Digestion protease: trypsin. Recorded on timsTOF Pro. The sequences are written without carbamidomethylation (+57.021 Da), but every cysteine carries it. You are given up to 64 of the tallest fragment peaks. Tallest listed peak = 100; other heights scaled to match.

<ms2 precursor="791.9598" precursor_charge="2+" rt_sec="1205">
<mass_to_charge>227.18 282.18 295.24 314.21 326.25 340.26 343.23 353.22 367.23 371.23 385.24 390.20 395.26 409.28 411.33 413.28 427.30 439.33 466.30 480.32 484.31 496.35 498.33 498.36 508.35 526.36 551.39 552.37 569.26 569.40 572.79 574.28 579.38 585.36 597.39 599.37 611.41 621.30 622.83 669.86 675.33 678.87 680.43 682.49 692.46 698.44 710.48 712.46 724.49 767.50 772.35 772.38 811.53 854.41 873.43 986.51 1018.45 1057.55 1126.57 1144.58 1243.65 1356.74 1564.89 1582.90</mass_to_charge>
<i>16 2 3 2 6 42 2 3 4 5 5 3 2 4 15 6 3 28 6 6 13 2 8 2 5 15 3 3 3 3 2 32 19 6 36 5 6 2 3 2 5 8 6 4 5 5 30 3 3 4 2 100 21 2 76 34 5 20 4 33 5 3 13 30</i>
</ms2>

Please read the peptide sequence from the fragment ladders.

The precursor at m/z 791.9598 with charge 2+ has a neutral mass of 1581.905 Da.

y-ion series, C-terminus onward, starting at 19.018 (water plus a proton):
y ion 390.20: +371.18 = residues not identified by this step
y ion 574.28: +184.08 = a gap, perhaps P + S
y ion 675.33: +101.05 = T
y ion 772.38: +97.05 = P
y ion 873.43: +101.05 = T
y ion 986.51: +113.08 = L/I
y ion 1057.55: +71.04 = A
y ion 1144.58: +87.03 = S
y ion 1243.65: +99.07 = V
y ion 1356.74: +113.09 = L/I
How far from the last y ion to MH+? 226.17 = tentatively L/I + L/I

b ions read from the N-terminal end; the starting point is a proton (1.007):
b2 227.18: +226.17 = tentatively L/I + L/I
b3 340.26: +113.08 = L/I
b4 439.33: +99.07 = V
b5 526.36: +87.03 = S
b6 597.39: +71.03 = A
b7 710.48: +113.09 = L/I
b8 811.53: +101.05 = T

What the steps support is {226.17}LVSALTPT{184.08}{371.18}; they leave the rest open. Leu and Ile weigh the same, so both are written L.

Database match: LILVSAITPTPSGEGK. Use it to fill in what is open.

- LI: calculated 226.168, observed 226.17
- PS: calculated 184.085, observed 184.08
- GEGK: calculated 371.180, observed 371.18
Whole peptide: calculated 1581.898 Da, measured 1581.905.

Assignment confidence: 0.90
Ion assignments: 390.20 [y4], 574.28 [y6], 675.33 [y7], 772.38 [y8], 873.43 [y9], 986.51 [y10], 1057.55 [y11], 1144.58 [y12], 572.79 [y12 2+], 1243.65 [y13], 1356.74 [y14], 678.87 [y14 2+], 227.18 [b2], 340.26 [b3], 439.33 [b4], 526.36 [b5], 597.39 [b6], 710.48 [b7], 811.53 [b8], 1126.57 [y12-H2O], 669.86 [y14-H2O 2+], 508.35 [b5-H2O], 579.38 [b6-H2O], 692.46 [b7-H2O], 411.33 [a4], 498.36 [a5], 569.40 [a6], 682.49 [a7], 1582.90 [parent], 371.23 [internal LVSA], 413.28 [internal ILVS], 569.26 [internal PTPSGE]